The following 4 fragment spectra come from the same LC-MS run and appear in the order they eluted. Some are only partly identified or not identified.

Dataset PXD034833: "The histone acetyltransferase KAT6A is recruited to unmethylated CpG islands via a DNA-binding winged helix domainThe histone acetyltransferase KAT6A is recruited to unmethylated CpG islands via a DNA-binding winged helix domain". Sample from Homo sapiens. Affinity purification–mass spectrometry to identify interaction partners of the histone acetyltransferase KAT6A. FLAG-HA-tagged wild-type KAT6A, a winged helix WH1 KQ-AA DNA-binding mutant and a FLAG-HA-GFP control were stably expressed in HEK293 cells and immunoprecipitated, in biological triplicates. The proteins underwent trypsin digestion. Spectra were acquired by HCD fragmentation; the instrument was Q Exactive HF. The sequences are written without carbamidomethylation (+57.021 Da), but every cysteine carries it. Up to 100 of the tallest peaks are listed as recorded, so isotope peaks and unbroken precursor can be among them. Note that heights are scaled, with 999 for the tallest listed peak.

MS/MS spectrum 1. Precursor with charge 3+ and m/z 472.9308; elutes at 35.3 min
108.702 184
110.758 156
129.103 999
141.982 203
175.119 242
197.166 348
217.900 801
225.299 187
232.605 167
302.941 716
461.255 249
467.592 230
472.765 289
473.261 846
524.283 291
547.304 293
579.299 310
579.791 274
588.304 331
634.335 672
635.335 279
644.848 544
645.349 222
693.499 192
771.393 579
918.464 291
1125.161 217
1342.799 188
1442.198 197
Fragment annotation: 634.335 -> y5; 771.393 -> y6; 644.848 -> y10^2; 588.304 -> y9^2; 579.299 -> y9-H2O^2; 547.304 -> y4; 918.464 -> y7; 635.335 -> y5 isotope; 579.791 -> y9-NH3^2; 175.119 -> y1; 645.349 -> y10^2 isotope
Call: KIEKFHSQLMR, 0.99
Modified residues: none; Monoisotopic mass: 1415.7707 Da; Precursor mass error: -0.1 ppm; Matched intensity: 38%; Stretches of unproven order: E3-K4, Q8-M10

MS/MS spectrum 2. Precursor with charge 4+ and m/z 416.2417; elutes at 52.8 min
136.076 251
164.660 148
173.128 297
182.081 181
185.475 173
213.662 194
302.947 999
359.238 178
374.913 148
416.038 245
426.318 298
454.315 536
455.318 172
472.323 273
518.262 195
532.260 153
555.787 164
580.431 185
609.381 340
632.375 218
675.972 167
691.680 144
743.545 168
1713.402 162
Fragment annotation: 454.315 -> b4; 609.381 -> y5; 426.318 -> a4; 472.323 -> y4; 518.262 -> y9-NH3^2; 359.238 -> y3; 455.318 -> b4 isotope
Call: ARLLVGNDDVHIIAR, 0.90
Modified residues: none; Monoisotopic mass: 1660.9373 Da; Precursor mass error: +0.2 ppm; Matched intensity: 33%; Stretches of unproven order: A1-L4, V5-V10, I13-R15

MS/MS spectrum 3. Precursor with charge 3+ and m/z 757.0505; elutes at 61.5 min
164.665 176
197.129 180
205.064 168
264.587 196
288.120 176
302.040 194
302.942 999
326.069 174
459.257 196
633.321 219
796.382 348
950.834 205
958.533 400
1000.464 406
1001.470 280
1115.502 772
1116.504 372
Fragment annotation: 1115.502 -> y9; 1000.464 -> y8; 958.533 -> b10; 1116.504 -> y9 isotope; 796.382 -> y6; 1001.470 -> y8 isotope; 633.321 -> y5; 197.129 -> VP internal; 288.120 -> b3
Call: ASEVLKSSGVPVDGFYTEEVR, 0.90
Modified residues: none; Monoisotopic mass: 2268.1274 Da; Precursor mass error: +1.0 ppm; Matched intensity: 58%; Stretches of unproven order: A1-E3, V4-V10, P11-V12, G14-F15, T17-R21

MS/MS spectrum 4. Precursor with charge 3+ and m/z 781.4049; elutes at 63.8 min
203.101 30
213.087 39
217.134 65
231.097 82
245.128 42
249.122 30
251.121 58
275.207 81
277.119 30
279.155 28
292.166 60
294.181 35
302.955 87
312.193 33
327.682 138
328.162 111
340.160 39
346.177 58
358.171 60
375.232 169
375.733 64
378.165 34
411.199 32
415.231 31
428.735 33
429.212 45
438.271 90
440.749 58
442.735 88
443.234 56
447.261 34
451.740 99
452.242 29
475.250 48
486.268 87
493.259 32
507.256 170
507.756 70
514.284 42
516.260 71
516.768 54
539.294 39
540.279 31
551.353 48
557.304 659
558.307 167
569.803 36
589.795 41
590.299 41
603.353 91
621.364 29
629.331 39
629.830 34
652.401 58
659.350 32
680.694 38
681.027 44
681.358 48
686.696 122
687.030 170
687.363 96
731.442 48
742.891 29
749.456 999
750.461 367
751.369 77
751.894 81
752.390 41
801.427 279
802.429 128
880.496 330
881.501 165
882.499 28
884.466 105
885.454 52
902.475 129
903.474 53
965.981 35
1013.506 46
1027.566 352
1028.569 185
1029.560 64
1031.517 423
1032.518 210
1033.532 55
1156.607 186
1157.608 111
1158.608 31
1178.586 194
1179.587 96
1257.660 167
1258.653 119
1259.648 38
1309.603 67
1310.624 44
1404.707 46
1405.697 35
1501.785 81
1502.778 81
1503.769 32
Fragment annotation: 1031.517 -> b9; 1032.518 -> b9 isotope; 328.162 -> b3-H2O; 1502.778 -> b13 isotope; 1501.785 -> b13; 346.177 -> b3; 1013.506 -> b9-H2O; 1503.769 -> b13 2nd isotope
Call: TPFLLAWDSVEEIVHDTITR, 0.60